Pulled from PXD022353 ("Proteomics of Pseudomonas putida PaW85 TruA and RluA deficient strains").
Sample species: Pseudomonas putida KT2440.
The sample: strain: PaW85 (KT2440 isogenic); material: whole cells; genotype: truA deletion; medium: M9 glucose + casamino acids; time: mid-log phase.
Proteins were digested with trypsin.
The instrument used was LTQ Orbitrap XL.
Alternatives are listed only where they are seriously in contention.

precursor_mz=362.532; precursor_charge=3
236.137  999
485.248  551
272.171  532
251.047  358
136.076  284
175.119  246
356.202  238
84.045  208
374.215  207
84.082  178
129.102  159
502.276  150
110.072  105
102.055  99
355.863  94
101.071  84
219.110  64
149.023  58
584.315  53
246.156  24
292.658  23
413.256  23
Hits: {"RQAEVQQAR": "99%"}
Molecular formula: C43H76N18O15 | Calculated mass: 1084.5738 Da | Share of listed intensity explained: 40% | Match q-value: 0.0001 | Observed mass: 1084.574 Da | Stretches of unproven order: R1-A3
Matched peaks: 485.248 (b4) | 175.119 (y1) | 356.202 (b3) | 84.045 (Imm-E-H2O) | 374.215 (y3) | 502.276 (y4) | 102.055 (Imm-E) | 101.071 (Imm-Q) | 584.315 (b5) | 246.156 (y2) | 292.658 (b5²⁺)